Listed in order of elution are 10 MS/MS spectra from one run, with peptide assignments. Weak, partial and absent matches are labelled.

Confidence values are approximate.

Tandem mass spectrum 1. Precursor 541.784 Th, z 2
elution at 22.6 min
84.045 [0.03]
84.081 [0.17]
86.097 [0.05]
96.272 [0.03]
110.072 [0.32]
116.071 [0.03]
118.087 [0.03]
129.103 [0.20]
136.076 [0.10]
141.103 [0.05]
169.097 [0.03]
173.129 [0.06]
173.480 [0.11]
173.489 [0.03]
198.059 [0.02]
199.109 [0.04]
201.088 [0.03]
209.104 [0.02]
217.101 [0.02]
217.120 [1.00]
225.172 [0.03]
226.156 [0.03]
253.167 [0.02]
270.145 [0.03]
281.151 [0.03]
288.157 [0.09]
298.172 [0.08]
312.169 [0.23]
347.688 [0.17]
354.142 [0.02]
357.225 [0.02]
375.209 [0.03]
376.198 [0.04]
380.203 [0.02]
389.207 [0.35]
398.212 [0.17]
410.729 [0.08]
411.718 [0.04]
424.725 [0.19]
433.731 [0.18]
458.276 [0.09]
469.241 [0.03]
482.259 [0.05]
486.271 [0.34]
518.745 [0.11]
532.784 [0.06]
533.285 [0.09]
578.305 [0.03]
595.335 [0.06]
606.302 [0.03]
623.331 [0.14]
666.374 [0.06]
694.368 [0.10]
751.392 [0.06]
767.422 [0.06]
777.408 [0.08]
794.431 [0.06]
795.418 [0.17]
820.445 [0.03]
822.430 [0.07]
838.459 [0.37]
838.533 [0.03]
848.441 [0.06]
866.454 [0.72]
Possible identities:
1) RLSEHATAPT, high
Annotated peaks: 217.120 is y(2)+, 288.157 is y(3)+, 389.207 is y(4)+, 357.225 is b(3)+, 486.271 is b(4)+, 623.331 is b(5)+, 312.169 is b(5)++, 694.368 is b(6)+, 347.688 is b(6)++, 795.418 is b(7)+, 398.212 is b(7)++, 866.454 is b(8)+, 433.731 is b(8)++, 482.259 is b(9)++, 199.109 is y(2)-H2O+, 270.145 is y(3)-H2O+, 253.167 is b(2)-NH3+, 469.241 is b(4)-NH3+, 606.302 is b(5)-NH3+, 777.408 is b(7)-H2O+, 848.441 is b(8)-H2O+, 424.725 is b(8)-H2O++, 458.276 is a(4)+, 595.335 is a(5)+, 666.374 is a(6)+, 767.422 is a(7)+, 838.459 is a(8)+, 532.784 is precursor-H2O++, 141.103 is int AP-CO, 169.097 is int AP, 209.104 is int HA, 354.142 is int SEH, 84.045 is imm E-H2O, 86.097 is imm L/I, 110.072 is imm H

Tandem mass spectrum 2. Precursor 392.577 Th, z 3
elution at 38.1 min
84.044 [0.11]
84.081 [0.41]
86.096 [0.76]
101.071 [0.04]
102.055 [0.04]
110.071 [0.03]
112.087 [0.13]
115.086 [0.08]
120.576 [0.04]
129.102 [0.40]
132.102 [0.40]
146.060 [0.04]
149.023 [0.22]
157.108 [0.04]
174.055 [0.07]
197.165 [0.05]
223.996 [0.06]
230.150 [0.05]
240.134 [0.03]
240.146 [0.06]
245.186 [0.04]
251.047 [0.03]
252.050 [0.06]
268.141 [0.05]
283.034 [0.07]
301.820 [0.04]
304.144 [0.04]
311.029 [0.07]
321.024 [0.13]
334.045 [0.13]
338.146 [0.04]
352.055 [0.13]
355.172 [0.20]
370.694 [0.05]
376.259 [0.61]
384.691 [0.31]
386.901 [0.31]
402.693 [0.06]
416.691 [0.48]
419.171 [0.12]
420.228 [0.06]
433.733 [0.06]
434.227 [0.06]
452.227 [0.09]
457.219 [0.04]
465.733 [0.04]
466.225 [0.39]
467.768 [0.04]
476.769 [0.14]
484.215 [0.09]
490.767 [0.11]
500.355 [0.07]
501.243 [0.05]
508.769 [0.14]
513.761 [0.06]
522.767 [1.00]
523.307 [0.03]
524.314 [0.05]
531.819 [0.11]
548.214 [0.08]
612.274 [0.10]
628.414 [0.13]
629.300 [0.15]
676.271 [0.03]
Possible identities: not identified

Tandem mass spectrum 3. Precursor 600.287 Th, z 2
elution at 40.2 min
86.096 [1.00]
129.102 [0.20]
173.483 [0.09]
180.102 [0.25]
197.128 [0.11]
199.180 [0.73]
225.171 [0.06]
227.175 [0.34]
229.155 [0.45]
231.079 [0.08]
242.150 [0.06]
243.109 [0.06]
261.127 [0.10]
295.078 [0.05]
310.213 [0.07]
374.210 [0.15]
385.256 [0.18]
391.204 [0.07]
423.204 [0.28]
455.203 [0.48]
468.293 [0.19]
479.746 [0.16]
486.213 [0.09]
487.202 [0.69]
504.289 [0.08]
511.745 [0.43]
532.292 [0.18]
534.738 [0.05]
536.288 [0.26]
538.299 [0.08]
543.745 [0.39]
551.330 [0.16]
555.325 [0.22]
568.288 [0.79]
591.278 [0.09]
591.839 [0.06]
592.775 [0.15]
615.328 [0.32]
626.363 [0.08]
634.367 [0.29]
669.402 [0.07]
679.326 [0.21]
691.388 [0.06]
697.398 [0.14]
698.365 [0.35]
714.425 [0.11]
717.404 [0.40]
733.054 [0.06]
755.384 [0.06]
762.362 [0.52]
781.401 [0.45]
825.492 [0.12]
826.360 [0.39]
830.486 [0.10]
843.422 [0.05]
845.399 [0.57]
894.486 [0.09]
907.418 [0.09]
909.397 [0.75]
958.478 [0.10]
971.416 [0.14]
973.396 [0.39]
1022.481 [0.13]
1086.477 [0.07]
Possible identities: unassigned

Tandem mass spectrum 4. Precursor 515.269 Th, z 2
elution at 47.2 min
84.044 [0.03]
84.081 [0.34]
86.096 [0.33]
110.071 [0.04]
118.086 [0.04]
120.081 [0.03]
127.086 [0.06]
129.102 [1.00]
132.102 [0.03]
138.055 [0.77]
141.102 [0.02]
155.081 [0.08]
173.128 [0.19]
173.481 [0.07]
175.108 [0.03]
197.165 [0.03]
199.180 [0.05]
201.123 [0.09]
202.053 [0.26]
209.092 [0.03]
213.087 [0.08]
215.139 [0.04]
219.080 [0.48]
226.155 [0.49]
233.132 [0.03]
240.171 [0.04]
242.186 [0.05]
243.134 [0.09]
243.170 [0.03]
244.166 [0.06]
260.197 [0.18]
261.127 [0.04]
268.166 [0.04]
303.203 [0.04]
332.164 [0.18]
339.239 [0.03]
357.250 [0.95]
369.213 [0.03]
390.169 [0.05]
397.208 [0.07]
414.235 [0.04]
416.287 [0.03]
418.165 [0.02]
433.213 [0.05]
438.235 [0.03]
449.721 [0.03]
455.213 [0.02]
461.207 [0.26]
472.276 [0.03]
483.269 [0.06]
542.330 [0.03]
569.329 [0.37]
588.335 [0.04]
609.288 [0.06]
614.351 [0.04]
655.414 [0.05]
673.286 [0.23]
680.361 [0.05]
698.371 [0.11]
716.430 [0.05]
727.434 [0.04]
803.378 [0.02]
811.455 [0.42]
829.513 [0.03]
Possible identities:
1) SMLEPDKLP, low
2) SMLEDPKLP, very low
These differ by one swap of neighbours.
Annotated peaks, taking the likeliest candidate: 357.250 is y(3)+, 472.276 is y(4)+, 569.329 is y(5)+, 698.371 is y(6)+, 811.455 is y(7)+, 219.080 is b(2)+, 332.164 is b(3)+, 461.207 is b(4)+, 673.286 is b(6)+, 339.239 is y(3)-H2O+, 680.361 is y(6)-H2O+, 433.213 is a(4)+, 455.213 is int LEPD, 84.044 is imm E-H2O, 84.081 is imm K-NH3, 86.096 is imm L/I

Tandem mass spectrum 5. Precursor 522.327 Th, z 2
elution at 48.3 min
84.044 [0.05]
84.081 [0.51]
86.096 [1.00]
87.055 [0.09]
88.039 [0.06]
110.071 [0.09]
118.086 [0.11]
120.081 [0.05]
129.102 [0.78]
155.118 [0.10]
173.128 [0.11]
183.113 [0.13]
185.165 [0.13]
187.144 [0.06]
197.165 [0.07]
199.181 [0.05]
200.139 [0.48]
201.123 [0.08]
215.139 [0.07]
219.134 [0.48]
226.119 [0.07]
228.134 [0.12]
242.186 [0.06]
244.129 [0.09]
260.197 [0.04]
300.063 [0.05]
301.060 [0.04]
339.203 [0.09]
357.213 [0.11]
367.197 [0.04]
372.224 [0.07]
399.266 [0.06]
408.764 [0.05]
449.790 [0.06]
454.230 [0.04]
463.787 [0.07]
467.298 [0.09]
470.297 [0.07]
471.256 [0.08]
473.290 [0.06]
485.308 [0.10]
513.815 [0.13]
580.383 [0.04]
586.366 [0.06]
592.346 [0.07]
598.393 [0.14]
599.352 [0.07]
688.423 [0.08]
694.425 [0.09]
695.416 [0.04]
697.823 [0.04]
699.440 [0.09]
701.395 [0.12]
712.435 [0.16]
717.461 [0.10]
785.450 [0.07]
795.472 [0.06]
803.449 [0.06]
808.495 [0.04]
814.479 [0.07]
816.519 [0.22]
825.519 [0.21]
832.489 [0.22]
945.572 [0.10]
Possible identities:
1) NLKDKIITV, high
Annotated peaks: 118.086 is y(1)+, 219.134 is y(2)+, 688.423 is y(6)+, 816.519 is y(7)+, 408.764 is y(7)++, 228.134 is b(2)+, 471.256 is b(4)+, 599.352 is b(5)+, 712.435 is b(6)+, 825.519 is b(7)+, 463.787 is b(8)++, 201.123 is y(2)-H2O+, 339.203 is b(3)-NH3+, 454.230 is b(4)-NH3+, 694.425 is b(6)-H2O+, 695.416 is b(6)-NH3+, 808.495 is b(7)-NH3+, 87.055 is a(1)+, 200.139 is a(2)+, 513.815 is precursor-NH3++, 187.144 is int IT-CO, 215.139 is int IT, 242.186 is int LK, 244.129 is int KD, 357.213 is int LKD, 372.224 is int KDK, 470.297 is int DKII, 485.308 is int LKDK, 84.081 is imm K-NH3, 86.096 is imm L/I, 88.039 is imm D
Another precursor seems to contribute: VLDSRTLKL, charge 2, m/z 522.83; its peaks: 260.197 is y(2)+, 717.461 is y(6)+, 785.450 is b(7)+, 832.489 is y(7)+, 945.572 is y(8)+

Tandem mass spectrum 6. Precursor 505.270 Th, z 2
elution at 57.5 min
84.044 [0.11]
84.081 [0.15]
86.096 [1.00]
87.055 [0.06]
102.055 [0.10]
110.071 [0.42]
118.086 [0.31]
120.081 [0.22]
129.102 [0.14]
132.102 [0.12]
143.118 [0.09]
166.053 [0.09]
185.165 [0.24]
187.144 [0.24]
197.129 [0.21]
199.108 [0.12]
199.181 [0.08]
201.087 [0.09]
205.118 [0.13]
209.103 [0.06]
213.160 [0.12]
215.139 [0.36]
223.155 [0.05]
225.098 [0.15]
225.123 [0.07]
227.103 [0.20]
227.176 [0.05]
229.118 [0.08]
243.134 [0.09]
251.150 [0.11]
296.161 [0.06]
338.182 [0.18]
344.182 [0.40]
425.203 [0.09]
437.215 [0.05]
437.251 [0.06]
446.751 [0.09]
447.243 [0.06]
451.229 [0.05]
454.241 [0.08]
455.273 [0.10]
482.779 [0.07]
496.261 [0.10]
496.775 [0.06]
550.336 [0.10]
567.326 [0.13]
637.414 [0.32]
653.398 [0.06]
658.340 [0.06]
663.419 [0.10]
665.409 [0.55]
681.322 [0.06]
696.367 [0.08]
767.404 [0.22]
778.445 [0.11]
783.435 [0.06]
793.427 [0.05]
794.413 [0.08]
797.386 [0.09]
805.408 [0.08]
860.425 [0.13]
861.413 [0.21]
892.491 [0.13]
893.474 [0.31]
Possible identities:
1) ELAELHANL, high
Annotated peaks: 132.102 is y(1)+, 454.241 is y(4)+, 567.326 is y(5)+, 696.367 is y(6)+, 767.404 is y(7)+, 243.134 is b(2)+, 229.118 is y(2)-NH3+, 437.215 is y(4)-NH3+, 225.123 is b(2)-H2O+, 296.161 is b(3)-H2O+, 425.203 is b(4)-H2O+, 860.425 is b(8)-H2O+, 861.413 is b(8)-NH3+, 102.055 is a(1)+, 215.139 is a(2)+, 496.261 is precursor-H2O++, 451.229 is int AELH, 84.044 is imm E-H2O, 86.096 is imm L/I, 87.055 is imm N, 110.071 is imm H

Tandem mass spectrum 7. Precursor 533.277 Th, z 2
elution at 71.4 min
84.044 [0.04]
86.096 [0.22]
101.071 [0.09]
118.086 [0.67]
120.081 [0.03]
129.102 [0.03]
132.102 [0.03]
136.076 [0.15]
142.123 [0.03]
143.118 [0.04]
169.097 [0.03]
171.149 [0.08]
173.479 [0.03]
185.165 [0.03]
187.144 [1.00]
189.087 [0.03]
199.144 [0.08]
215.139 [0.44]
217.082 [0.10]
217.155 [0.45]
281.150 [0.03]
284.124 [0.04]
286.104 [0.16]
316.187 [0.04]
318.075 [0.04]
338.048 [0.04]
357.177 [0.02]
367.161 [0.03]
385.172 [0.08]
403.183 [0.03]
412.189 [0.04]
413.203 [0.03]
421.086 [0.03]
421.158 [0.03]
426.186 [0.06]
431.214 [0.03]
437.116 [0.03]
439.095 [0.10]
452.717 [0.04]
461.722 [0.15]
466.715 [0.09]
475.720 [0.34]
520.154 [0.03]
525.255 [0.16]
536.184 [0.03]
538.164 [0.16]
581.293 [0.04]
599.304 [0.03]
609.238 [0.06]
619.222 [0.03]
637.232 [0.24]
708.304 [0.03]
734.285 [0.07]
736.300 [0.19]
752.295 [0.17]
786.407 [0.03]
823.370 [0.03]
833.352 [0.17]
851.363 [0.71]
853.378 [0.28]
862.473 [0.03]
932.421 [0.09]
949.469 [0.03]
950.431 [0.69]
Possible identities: unassigned

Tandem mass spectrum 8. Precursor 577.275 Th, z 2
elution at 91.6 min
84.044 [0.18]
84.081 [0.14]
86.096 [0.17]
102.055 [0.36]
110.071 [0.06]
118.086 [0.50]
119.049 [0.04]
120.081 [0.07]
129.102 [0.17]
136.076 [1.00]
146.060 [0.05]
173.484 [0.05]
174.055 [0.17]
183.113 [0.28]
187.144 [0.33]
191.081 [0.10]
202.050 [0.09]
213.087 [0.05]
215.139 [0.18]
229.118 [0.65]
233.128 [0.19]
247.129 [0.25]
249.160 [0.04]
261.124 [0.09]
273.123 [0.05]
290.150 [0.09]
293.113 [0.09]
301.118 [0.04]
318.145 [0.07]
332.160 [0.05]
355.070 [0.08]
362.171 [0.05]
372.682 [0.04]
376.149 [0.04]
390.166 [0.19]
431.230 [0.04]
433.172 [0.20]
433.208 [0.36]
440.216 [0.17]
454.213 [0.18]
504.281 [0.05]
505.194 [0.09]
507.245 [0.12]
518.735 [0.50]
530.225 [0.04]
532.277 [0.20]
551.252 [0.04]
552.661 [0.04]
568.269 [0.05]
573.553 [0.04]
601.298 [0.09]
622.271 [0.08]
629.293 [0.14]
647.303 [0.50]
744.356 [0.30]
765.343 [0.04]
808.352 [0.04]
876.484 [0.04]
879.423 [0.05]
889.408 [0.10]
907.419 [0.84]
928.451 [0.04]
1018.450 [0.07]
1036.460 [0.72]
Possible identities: none found

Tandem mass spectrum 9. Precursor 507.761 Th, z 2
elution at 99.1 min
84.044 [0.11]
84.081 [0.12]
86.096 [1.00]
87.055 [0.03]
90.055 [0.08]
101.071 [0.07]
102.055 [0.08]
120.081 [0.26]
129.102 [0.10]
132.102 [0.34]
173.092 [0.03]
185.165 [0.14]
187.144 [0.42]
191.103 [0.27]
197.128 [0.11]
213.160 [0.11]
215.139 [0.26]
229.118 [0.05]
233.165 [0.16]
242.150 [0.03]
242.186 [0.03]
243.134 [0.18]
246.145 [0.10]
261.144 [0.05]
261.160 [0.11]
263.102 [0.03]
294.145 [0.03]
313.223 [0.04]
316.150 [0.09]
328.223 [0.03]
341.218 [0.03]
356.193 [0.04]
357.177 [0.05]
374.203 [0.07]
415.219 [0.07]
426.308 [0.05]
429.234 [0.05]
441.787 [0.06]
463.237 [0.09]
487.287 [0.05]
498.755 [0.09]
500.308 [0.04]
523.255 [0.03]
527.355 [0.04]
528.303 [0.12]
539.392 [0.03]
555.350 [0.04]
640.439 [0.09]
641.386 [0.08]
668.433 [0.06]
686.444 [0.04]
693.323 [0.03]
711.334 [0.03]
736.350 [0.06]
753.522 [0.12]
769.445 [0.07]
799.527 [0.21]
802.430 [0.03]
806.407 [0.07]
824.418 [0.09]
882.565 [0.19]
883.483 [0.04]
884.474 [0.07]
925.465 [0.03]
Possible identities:
1) FLFDSTLTA, fairly high
Annotated peaks: 90.055 is y(1)+, 191.103 is y(2)+, 261.160 is b(2)+, 523.255 is b(4)+, 711.334 is b(6)+, 824.418 is b(7)+, 925.465 is b(8)+, 173.092 is y(2)-H2O+, 736.350 is y(7)-H2O+, 693.323 is b(6)-H2O+, 806.407 is b(7)-H2O+, 233.165 is a(2)+, 498.755 is precursor-H2O++, 86.096 is imm L/I, 120.081 is imm F
Another precursor seems to contribute: TLLKALLEI, charge 2, m/z 507.33; its peaks: 132.102 is y(1)+, 215.139 is b(2)+, 261.144 is y(2)+, 328.223 is b(3)+, 527.355 is b(5)+, 640.439 is b(6)+, 686.444 is y(6)+, 753.522 is b(7)+, 799.527 is y(7)+, 882.565 is b(8)+

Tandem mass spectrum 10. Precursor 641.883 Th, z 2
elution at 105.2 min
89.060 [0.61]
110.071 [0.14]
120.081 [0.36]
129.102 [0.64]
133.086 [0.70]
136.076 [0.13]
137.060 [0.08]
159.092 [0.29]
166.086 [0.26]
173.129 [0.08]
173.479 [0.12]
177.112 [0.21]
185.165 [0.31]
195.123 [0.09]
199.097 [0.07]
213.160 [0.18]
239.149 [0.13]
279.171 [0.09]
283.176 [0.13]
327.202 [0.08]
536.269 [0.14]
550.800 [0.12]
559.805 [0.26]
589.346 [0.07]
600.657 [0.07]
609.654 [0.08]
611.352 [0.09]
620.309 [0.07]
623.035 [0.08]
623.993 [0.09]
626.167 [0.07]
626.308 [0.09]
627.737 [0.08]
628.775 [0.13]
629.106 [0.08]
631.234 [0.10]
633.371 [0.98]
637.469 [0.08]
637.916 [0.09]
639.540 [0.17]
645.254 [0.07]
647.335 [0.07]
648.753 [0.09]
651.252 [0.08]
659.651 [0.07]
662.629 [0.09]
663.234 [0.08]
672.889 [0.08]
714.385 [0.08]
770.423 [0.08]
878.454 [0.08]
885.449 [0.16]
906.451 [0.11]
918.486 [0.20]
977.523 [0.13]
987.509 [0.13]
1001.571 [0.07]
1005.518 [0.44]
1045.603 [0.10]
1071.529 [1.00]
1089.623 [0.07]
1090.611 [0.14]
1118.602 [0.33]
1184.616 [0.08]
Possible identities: unassigned
Part of the spectrum fits: VLWDRTFSLF, charge 2, m/z 642.34; its peaks: 166.086 is y(1)+, 213.160 is b(2)+, 279.171 is y(2)+, 770.423 is y(6)+, 885.449 is y(7)+, 918.486 is b(7)+, 1005.518 is b(8)+, 1071.529 is y(8)+, 1118.602 is b(9)+, 1184.616 is y(9)+

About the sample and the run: Organism: Homo sapiens. Recorded for this sample: run type: fraction series; strain: SK-N-MC expressing HLA-A*02:01; material: cells; health: Ewing sarcoma; treatment: interferon gamma; dose: 100 IU/mL; time: 24 h; extract: HLA class I peptides (bb7.2 immunoprecipitation); fraction: 9. Proteolytic digestion was not part of the sample preparation. Acquired on Orbitrap Fusion with HCD.